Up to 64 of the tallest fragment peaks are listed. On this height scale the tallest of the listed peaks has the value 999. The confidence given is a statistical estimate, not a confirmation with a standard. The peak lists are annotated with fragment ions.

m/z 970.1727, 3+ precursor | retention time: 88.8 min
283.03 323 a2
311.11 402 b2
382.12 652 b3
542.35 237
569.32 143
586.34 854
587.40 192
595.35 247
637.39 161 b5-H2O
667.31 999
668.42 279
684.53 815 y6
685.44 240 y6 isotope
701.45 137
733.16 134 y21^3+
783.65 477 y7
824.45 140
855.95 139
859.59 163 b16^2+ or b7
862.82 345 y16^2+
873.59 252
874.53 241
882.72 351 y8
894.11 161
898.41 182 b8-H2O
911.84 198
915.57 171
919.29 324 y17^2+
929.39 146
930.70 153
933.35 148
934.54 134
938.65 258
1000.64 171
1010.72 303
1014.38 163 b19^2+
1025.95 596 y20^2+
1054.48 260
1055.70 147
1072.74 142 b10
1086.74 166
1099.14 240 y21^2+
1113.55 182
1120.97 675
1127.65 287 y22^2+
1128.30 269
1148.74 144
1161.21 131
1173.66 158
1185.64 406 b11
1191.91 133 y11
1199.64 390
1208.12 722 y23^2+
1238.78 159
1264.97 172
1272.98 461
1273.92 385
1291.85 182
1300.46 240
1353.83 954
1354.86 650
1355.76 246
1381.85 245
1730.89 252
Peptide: FYALC[Carbamidomethyl]GFGGVLSC[Propionamide]GLTHTAVVPLDLVK 70%
Precursor neutral mass: 2907.496 Da

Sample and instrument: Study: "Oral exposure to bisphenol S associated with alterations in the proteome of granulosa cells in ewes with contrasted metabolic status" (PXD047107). The origin of the sample is Ovis aries. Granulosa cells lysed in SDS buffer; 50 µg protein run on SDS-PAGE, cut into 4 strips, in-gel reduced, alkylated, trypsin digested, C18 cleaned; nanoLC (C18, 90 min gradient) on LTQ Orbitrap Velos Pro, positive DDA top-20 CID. Conditions of this sample: strain: Ile-de-France; material: granulosa cells from preovulatory follicles; fraction: gel band 3. Digest: trypsin. These spectra were measured on LTQ Orbitrap Velos. Low-resolution MS/MS; allow 0.5 m/z on fragment masses.